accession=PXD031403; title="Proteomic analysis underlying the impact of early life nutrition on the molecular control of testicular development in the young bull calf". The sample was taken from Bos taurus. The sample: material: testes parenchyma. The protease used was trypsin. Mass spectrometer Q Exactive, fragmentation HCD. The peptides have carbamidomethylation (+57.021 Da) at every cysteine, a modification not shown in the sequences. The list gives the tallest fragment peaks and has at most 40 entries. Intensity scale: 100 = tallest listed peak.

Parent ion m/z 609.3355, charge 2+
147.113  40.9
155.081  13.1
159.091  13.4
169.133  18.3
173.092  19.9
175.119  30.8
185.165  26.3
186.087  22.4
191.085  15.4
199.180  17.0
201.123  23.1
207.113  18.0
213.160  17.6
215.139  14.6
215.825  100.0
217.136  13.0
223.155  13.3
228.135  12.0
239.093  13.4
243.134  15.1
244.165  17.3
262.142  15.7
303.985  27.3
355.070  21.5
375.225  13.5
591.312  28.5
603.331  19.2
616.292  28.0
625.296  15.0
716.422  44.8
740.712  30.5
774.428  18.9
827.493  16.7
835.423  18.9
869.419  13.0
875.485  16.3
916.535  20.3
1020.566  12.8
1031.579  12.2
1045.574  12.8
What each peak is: 147.113: y1+, 262.142: y2+, 375.225: y3+, 603.331: y5+, 716.422: y6+, 916.535: y8+, 1045.574: y9+, 173.092: b2+, 155.081: b2-H2O+
Best match: ATESIIIDLDK
P(correct): 99%
Modified residues: none
Chemical formula: C53H92N12O20
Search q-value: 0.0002
Source protein: Versican core protein (VCAN, P81282)
Residues: 2538-2548
Measured neutral mass: 1216.656 Da
Order taken from the database: A1-T2, S4-I5, I7-D8